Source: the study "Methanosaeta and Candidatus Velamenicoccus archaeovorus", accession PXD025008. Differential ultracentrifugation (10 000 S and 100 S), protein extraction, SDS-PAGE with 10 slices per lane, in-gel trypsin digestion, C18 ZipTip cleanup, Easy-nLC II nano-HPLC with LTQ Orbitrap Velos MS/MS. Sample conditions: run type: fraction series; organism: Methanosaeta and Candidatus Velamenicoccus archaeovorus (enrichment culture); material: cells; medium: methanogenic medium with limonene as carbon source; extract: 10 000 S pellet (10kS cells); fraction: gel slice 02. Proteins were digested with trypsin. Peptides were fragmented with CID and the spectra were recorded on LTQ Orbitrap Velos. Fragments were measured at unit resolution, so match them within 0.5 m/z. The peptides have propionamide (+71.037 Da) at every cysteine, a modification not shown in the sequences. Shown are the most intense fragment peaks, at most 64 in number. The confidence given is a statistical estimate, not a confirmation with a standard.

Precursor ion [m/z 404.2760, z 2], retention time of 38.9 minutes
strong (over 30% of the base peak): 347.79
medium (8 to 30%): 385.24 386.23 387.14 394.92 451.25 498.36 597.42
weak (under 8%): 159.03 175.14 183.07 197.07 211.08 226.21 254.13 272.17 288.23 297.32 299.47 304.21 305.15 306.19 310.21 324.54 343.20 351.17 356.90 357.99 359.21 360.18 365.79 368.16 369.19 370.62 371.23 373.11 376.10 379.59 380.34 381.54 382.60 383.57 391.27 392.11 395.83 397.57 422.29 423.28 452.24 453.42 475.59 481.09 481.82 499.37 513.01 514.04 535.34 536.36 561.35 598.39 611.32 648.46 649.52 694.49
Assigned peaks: 175.14 y1 | 183.07 a2 | 211.08 b2 | 254.13 y2-H2O | 272.17 y2 | 310.21 b3 | 347.79 y6^2 | 385.24 y3 | 498.36 y4 | 499.37 y4 M+1 | 597.42 y5 | 598.39 y5 M+1 | 694.49 y6
Proposed sequence: IPVIIPR (98%)
Monoisotopic mass: 806.5378 Da | Precursor error: -0.4 ppm | Intensity explained: 50% | Neutral mass: 806.537 Da | Order not shown by the fragments: none